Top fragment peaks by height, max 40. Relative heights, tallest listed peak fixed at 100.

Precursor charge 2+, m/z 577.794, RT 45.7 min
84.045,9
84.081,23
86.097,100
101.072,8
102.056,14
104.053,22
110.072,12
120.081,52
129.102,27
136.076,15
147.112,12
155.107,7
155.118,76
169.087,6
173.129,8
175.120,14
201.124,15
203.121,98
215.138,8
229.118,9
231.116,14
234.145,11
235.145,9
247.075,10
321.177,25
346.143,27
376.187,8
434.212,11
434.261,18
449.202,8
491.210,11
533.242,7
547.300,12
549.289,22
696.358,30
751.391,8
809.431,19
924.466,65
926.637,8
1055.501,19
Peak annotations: y1 147.112; y2 234.145; y3 321.177; y4 434.261; y5 549.289; y6 696.358; y7 809.431; y8 924.466; y9 1055.501; b2 231.116; b3 346.143; y1-H2O 129.102; a2 203.121; int. LS-CO 173.129; int. LS 201.124; int. DL 229.118; int. MD 247.075; int. DLF 376.187; int. DLFD 491.210; imm. K-NH3 84.081; imm. L/I 86.097; imm. M 104.053; imm. F 120.081
Sequence: VMDLFDLSSK - very strong
PTMs: none
Chemical formula: C51H83N11O17S
Calculated mass: 1153.5689 Da
Explained intensity: 73%
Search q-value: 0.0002
Species: Anaerostipes caccae
Observed mass: 1153.573 Da
Stretches of unproven order: none

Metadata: Species in the dataset: Anaerostipes caccae and Pseudoramibacter alactolyticus. Proteomics of the chain-elongating bacteria Pseudoramibacter alactolyticus and Anaerostipes caccae grown on lactate with added acetate. For P. alactolyticus, the effect of leaving out acetate on the soluble proteome was also tested by comparing cultures grown on lactate with and without acetate. Experimental condition: material: cells; time: mid-exponential phase. Enzyme: trypsin. Run on Q Exactive, fragmented with HCD.